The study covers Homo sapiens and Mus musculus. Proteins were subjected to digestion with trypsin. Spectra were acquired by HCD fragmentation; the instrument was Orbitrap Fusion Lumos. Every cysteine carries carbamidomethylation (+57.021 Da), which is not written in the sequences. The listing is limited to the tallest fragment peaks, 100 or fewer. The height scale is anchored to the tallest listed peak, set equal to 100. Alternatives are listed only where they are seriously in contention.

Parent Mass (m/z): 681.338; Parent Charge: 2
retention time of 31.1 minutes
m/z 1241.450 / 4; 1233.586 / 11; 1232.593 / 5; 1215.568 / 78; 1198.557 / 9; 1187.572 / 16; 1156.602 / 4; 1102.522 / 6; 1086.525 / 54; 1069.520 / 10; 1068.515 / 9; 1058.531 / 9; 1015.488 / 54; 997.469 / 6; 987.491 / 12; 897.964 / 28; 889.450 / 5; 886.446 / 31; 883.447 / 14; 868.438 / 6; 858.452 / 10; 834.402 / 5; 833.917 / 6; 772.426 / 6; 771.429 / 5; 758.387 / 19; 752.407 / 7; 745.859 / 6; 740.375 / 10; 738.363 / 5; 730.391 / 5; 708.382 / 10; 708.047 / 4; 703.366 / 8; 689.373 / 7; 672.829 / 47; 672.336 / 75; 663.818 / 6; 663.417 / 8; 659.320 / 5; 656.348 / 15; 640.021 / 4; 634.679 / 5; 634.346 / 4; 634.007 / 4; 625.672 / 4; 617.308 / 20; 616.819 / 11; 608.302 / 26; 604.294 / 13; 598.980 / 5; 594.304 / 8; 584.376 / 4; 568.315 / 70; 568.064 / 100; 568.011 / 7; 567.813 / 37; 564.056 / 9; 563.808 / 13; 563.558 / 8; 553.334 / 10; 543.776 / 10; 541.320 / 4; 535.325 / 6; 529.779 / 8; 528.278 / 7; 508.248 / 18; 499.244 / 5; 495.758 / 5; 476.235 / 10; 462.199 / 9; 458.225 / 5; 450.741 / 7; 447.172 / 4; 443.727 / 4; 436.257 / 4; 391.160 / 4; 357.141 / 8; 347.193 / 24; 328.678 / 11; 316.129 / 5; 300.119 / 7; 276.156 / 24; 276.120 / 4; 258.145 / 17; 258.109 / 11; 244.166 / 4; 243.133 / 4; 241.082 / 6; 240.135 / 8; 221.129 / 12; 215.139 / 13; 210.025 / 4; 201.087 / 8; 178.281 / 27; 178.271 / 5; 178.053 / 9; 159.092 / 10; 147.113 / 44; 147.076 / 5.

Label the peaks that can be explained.
147.113 y(1)
201.087 int(EA)
215.139 a(2)
243.133 b(2)
258.109 int(QE)
258.145 y(2)-H2O
276.156 y(2)
347.193 y(3)
443.727 b(7)(2+)
458.225 y(4)-H2O
476.235 y(4)
495.758 y(8)(2+)
499.244 b(8)-H2O(2+)
508.248 b(8)(2+)
528.278 b(4)
604.294 y(5)
608.302 y(10)-NH3(2+)
616.819 y(10)(2+)
659.320 b(5)
672.336 precursor-H2O(2+)
672.829 precursor-NH3(2+)
703.366 y(6)
730.391 a(6)
740.375 b(6)-H2O
758.387 b(6)
834.402 y(7)
858.452 a(7)
868.438 b(7)-H2O
886.446 b(7)
987.491 a(8)
997.469 b(8)-H2O
1015.488 b(8)
1058.531 a(9)
1068.515 b(9)-H2O
1069.520 b(9)-H2O iso1
1086.525 b(9)
1102.522 y(9)-NH3
1187.572 a(10)
1215.568 b(10)

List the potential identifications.
EIERMVQEAEK (99%)

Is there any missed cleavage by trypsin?
Missed cleavages: 1; C-terminal to R4.